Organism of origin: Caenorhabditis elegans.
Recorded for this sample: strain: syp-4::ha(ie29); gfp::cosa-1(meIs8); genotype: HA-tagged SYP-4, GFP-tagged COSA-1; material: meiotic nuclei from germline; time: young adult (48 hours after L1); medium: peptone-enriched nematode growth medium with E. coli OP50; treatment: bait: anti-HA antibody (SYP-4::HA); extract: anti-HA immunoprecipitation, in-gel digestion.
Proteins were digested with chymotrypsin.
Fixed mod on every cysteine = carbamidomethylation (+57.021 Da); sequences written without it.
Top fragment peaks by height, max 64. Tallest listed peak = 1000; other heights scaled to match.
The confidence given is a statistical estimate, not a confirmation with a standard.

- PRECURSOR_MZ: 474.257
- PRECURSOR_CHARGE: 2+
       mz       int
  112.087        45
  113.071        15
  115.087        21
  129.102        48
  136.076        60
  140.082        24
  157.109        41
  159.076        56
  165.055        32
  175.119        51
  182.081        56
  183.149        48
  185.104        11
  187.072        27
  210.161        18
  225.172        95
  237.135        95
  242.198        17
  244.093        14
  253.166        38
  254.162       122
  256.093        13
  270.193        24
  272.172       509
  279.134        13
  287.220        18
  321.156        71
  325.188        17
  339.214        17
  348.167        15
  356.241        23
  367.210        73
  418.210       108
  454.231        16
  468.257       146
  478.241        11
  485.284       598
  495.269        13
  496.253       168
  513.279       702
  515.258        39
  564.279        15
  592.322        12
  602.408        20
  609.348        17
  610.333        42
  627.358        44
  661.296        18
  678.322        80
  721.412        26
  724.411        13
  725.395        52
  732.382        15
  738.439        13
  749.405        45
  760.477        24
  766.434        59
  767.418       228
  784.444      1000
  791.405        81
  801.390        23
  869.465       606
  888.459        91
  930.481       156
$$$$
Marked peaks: 182.081 -> y1+, 564.279 -> y4+, 678.322 -> y5+, 791.405 -> y6+, 270.193 -> b2+, 513.279 -> b4+, 610.333 -> b5+, 766.434 -> b6+, 321.156 -> y2-NH3+, 418.210 -> y3-NH3+, 661.296 -> y5-NH3+, 253.166 -> b2-NH3+, 367.210 -> b3-NH3+, 495.269 -> b4-H2O+, 496.253 -> b4-NH3+, 592.322 -> b5-H2O+, 749.405 -> b6-NH3+, 242.198 -> a2+, 356.241 -> a3+, 485.284 -> a4+, 738.439 -> a6+, 454.231 -> internal-LNEP, 112.087 -> Imm-R-NH3, 136.076 -> Imm-Y
Sequences that fit:
1. RLNEPRY (confidence 0.99)
Modifications: none | Formula: C41H66N14O12 | Calculated monoisotopic mass: 946.4985 Da | Matched intensity: 38% | Cleavages seen: 6 of 6 | Protein match: Electron transfer flavoprotein subunit beta (etfb-1, Q9TXI4) | Location: 184-190 | Species: Caenorhabditis elegans | Observed mass: 946.499 Da | Residues whose order the peaks leave open: none